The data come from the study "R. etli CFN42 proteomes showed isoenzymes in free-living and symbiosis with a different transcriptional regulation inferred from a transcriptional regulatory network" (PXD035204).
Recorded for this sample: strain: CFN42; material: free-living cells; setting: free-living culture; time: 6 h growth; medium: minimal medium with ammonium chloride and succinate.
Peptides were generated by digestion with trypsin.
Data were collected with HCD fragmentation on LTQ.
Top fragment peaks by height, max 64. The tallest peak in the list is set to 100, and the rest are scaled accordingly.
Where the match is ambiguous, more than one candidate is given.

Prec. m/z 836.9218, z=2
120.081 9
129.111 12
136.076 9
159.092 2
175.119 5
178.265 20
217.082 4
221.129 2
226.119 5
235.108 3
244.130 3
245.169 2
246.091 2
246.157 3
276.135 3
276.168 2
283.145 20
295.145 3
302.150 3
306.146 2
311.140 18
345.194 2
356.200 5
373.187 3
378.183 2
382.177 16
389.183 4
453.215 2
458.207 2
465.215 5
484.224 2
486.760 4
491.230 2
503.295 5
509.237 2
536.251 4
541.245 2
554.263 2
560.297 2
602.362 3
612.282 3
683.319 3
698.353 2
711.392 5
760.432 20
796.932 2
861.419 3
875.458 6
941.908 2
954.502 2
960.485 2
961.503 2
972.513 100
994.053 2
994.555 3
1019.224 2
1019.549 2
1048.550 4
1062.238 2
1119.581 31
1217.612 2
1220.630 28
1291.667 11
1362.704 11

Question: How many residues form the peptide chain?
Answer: The peptide is 16 residues long.

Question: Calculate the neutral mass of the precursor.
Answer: The neutral mass is 1671.829 Da, from (m/z − 1.00728) × 2.

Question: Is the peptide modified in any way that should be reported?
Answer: Nope.

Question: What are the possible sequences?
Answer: FYAATFPDSAVGAVTR
Certainty: 99%
Close rivals: none

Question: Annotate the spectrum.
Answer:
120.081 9 immonium F
129.111 12 none
136.076 9 immonium Y
159.092 2 none
175.119 5 y1
178.265 20 none
217.082 4 none
221.129 2 none
226.119 5 internal AAT-H2O
235.108 3 internal YA
244.130 3 internal AAT
245.169 2 none
246.091 2 none
246.157 3 none
276.135 3 none
276.168 2 y2
283.145 20 a2
295.145 3 none
302.150 3 none
306.146 2 internal YAA
311.140 18 b2
345.194 2 none
356.200 5 none
373.187 3 none
378.183 2 none
382.177 16 b3
389.183 4 none
453.215 2 b4
458.207 2 none
465.215 5 none
484.224 2 none
486.760 4 y10^2
491.230 2 none
503.295 5 y5
509.237 2 none
536.251 4 b5-H2O
541.245 2 none
554.263 2 b5
560.297 2 y11^2
602.362 3 y6
612.282 3 none
683.319 3 b6-H2O
698.353 2 none
711.392 5 none
760.432 20 y8
796.932 2 none
861.419 3 none
875.458 6 y9
941.908 2 none
954.502 2 y10-H2O
960.485 2 none
961.503 2 none
972.513 100 y10
994.053 2 none
994.555 3 none
1019.224 2 none
1019.549 2 none
1048.550 4 none
1062.238 2 none
1119.581 31 y11
1217.612 2 none
1220.630 28 y12
1291.667 11 y13
1362.704 11 y14

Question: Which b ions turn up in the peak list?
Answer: b2, b3, b4 and b5.

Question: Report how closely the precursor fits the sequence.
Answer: Expected m/z 836.9201; deviation +2.0 ppm.

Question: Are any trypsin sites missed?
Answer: No, none.